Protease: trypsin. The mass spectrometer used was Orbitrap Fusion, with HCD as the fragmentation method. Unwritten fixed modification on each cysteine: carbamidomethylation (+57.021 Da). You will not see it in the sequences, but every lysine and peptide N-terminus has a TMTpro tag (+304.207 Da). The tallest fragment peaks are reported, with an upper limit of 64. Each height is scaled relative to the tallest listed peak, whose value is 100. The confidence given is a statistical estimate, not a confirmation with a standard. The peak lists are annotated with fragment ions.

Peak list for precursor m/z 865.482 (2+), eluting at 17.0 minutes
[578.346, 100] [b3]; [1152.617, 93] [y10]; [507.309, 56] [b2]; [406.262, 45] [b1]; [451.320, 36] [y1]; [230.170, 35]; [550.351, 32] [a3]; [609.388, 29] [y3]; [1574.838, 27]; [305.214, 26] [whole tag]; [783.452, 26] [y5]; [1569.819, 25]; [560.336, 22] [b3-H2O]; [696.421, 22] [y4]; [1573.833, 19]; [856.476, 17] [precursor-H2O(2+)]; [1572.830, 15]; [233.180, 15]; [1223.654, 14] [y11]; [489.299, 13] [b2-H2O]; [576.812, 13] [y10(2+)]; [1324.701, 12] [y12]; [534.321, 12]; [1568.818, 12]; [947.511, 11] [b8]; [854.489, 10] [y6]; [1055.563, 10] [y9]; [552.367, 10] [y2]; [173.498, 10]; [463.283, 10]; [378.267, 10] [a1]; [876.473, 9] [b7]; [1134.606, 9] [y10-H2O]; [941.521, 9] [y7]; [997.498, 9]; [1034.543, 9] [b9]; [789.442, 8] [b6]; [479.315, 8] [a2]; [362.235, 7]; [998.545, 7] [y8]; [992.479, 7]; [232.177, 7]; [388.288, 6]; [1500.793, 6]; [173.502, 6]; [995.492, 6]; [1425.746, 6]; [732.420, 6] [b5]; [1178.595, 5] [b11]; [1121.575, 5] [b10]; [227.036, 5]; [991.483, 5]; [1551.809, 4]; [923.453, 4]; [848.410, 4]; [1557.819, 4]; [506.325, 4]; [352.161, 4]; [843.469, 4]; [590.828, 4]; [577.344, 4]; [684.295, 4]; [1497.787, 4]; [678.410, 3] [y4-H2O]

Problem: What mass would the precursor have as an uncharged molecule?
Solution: Evaluating 2 × (m/z − 1.00728) gives 1728.949 Da.

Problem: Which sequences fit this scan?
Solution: {"TTAPGGSASSGTK": "almost certain"}

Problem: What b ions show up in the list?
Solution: b1, b2, b3, b5, b6, b7, b8, b9, b10 and b11.

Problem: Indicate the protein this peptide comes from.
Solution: Cytoskeleton-associated protein 5 (Ckap5, A0A8I6ALB1), residues 560 to 572.